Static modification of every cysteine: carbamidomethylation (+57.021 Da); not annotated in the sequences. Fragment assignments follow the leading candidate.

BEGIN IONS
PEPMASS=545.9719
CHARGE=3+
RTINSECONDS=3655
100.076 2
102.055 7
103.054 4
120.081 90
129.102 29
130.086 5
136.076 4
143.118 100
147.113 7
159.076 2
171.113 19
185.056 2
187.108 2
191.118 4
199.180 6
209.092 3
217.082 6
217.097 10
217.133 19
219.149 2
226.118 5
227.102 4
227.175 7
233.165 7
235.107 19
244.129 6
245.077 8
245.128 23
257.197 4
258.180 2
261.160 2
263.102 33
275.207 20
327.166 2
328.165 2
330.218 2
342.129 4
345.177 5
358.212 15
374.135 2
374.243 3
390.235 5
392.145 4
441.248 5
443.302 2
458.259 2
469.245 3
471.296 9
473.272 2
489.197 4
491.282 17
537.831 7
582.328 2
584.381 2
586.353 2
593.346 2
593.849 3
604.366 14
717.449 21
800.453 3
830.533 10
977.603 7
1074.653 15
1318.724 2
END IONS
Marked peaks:
* 102.055 = immonium E
* 120.081 = immonium F
* 129.102 = y1-18
* 130.086 = y1-17
* 143.118 = a2
* 147.113 = y1
* 171.113 = b2
* 187.108 = y3-17^2
* 199.180 = IL-28 internal
* 209.092 = EP-18 internal
* 217.082 = TD internal
* 217.133 = PF-28 internal
* 227.102 = EP internal
* 227.175 = IL internal
* 233.165 = FI-28 internal
* 235.107 = FD-28 internal
* 244.129 = DK internal
* 245.077 = DE internal
* 245.128 = PF internal
* 257.197 = y2-18
* 258.180 = y2-17
* 261.160 = FI internal
* 263.102 = FD internal
* 275.207 = y2
* 327.166 = TDK-18 internal
* 342.129 = DEP internal
* 345.177 = TDK internal
* 358.212 = PFI internal
* 374.135 = FDE-18 internal
* 374.243 = FIL internal
* 390.235 = y3
* 392.145 = FDE internal
* 458.259 = ITDK internal
* 471.296 = PFIL internal
* 473.272 = y4-18
* 489.197 = FDEP internal
* 491.282 = y4
* 537.831 = y9^2
* 584.381 = PFILI internal
* 586.353 = y5-18
* 593.346 = y10-18^2
* 593.849 = y10-18^2+i
* 604.366 = y5
* 717.449 = y6
* 830.533 = y7
* 977.603 = y8
* 1074.653 = y9
* 1318.724 = y11
Sequence: AVFDEPFILITDKK
Conf.: confident, 99%
Mods: none; Chemical formula: C78H122N16O22; Calculated monoisotopic mass: 1634.8920 Da; Intensity explained: 91%; Precursor neutral mass: 1634.894 Da; Termini: one end was not made by the enzyme; Residues whose order the peaks leave open: A1-V2, D4-E5

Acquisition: Source species: Synechococcus elongatus PCC 7942 = FACHB-805. Experimental condition: strain: PCC 7942; material: isolated thylakoid membranes; genotype: wild type; medium: BG11; treatment: growth light (40 µmol photons m-2 s-1); time: 14 days. Digestion protease: trypsin. Instrument | Q Exactive.